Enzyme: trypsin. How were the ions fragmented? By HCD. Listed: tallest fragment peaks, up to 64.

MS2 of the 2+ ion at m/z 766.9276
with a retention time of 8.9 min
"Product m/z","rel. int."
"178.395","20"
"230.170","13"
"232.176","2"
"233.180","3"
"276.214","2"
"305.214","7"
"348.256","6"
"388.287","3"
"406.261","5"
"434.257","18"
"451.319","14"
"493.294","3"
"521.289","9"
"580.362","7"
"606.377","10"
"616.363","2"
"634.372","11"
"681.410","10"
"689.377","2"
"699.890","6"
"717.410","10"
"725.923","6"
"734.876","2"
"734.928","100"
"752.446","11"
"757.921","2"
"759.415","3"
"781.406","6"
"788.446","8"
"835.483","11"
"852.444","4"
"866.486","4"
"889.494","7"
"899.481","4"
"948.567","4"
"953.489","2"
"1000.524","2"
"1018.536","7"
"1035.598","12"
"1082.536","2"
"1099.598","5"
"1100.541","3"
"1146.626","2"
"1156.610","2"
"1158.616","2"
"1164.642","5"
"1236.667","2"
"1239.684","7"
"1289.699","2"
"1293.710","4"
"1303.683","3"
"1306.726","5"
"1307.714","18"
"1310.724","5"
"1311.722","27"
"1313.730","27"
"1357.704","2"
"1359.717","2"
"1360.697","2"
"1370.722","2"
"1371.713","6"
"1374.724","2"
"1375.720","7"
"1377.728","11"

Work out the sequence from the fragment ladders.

The precursor ion (m/z 766.9276, charge 2+) has a neutral mass of 1531.841 Da.

y series, read from the C-terminus, starting from water plus a proton (19.018):
y1 451.319: +432.301 = K(+304.21)
y2 580.362: +129.043 = E
y3 681.410: +101.048 = T
y4 752.446: +71.036 = A
y5 899.481: +147.035 = M(+15.99)
y7 1099.598: +200.117 = a gap that fits L/I + S, or T + V (order open)
Step from the last y ion to MH+: 433.25 = E with the terminal +304.21

b series, reading in from the N-terminus, initial value a proton (1.007):
b1 434.257: +433.250 = E with the terminal +304.21
b2 521.289: +87.032 = S
b3 634.372: +113.083 = L/I
b4 781.406: +147.034 = M(+15.99)
b5 852.444: +71.038 = A
b6 953.489: +101.045 = T
b7 1082.536: +129.047 = E
What is left from the last b ion to MH+ less water: 432.30 = K(+304.21)

The sequence assigned to this spectrum is [TMTpro]-ESLM[Oxidation]ATEK[TMTpro], and its computed mass is 1531.841 Da. Telling L from I takes more than these masses.

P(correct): 0.99
Annotation: 734.928 parent-CH4SO++, 434.257 b1, 451.319 y1, 1035.598 y7-CH4SO, 634.372 b3, 835.483 y5-CH4SO, 752.446 y4, 606.377 a3, 681.410 y3, 717.410 b4-CH4SO, 521.289 b2, 788.446 b5-CH4SO, 889.494 b6-CH4SO, 1018.536 b7-CH4SO, 580.362 y2, 305.214 whole tag, 781.406 b4, 406.261 a1, 1099.598 y7, 852.444 b5, 899.481 y5, 948.567 y6-CH4SO, 493.294 a2, 953.489 b6, 1082.536 b7, 757.921 parent-H2O++, 616.363 b3-H2O